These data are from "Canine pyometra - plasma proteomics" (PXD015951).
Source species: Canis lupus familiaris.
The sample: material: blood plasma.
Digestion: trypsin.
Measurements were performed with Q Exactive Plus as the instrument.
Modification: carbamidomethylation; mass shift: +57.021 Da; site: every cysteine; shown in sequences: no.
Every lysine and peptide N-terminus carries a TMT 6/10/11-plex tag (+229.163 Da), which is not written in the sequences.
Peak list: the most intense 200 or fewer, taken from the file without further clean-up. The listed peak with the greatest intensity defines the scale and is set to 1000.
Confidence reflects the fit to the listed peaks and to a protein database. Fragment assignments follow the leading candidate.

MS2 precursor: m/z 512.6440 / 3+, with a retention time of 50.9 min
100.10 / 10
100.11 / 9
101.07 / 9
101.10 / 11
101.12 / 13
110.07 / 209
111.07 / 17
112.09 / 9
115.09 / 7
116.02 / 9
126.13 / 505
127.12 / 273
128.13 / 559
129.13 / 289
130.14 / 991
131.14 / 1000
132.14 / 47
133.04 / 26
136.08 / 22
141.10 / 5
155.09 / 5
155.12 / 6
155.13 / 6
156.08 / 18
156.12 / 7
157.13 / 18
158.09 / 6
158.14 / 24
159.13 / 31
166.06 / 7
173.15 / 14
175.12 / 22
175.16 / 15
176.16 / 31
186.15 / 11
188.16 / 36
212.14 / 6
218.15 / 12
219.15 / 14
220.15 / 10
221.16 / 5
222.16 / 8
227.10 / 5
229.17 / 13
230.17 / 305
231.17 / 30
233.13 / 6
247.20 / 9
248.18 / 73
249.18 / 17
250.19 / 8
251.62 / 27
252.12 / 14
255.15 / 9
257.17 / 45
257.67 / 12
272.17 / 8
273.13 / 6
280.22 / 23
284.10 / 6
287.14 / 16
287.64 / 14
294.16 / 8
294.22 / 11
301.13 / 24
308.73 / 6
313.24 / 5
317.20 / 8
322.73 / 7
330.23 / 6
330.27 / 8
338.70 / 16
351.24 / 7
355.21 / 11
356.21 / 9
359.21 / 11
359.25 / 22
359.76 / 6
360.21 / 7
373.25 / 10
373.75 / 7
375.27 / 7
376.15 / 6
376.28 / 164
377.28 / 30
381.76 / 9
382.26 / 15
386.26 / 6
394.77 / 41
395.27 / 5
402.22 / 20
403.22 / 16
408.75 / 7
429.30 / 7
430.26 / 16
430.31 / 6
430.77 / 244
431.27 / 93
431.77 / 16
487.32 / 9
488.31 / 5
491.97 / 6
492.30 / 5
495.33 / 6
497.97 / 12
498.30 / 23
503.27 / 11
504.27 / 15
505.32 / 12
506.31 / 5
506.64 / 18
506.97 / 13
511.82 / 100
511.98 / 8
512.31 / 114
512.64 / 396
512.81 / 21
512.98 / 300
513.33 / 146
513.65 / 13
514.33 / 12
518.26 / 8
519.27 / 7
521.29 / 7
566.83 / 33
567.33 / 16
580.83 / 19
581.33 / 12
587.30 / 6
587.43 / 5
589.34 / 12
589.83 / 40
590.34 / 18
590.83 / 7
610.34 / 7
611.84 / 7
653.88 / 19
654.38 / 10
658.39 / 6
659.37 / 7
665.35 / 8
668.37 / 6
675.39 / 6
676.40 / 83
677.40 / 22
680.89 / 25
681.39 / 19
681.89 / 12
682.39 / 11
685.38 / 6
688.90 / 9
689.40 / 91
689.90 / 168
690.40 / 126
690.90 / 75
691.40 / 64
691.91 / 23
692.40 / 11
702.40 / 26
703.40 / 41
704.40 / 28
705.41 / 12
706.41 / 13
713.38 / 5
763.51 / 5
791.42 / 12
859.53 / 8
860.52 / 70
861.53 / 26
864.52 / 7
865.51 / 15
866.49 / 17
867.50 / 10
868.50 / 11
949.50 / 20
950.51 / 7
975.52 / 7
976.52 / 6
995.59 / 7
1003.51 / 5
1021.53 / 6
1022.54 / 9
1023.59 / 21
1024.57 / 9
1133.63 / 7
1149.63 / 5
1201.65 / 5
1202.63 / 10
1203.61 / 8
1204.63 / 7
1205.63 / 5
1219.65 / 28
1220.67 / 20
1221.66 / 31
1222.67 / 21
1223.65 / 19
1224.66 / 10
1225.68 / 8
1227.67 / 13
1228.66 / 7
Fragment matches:
- imm H, 110.07
- imm H 13C, 111.07
- tag reporter, 126.13
- tag reporter, 127.12
- tag reporter, 128.13
- tag reporter, 129.13
- tag reporter, 130.14
- tag reporter, 131.14
- tag reporter 13C, 132.14
- imm Y, 136.08
- intact tag, 230.17
- intact tag 13C, 231.17
- y2++, 257.17
- y2++ 13C, 257.67
- b1++, 294.22
- b2++, 322.73
- y3++, 338.70
- y1-NH3+, 359.25
- b3++, 373.25
- b3++ 13C, 373.75
- y1+, 376.28
- y1+ 13C, 377.28
- b4++, 430.77
- b4++ 13C, 431.27
- b4++ 13C2, 431.77
- y2-H2O+, 495.33
- p-H2O+++, 506.64
- p-H2O+++ 13C, 506.97
- p+++, 512.64
- p+++ 13C, 512.98
- b6++, 580.83
- b6++ 13C, 581.33
- b1+, 587.43
- y3-H2O+, 658.39
- y3-NH3+, 659.37
- y3+, 676.40
- y3+ 13C, 677.40
- y4+, 791.42
- b4+, 860.52
- b4+ 13C, 861.53
- y6+, 949.50
- y6+ 13C, 950.51
- a5+, 995.59
- b5+, 1023.59
Call: KGTDYHK - near certain
Modifications: only the fixed ones | Precursor error: +1.7 ppm | Intensity explained: 68% | Taxon: Canis lupus | Measured neutral mass: 1534.910 Da | Residues the ladder does not order: none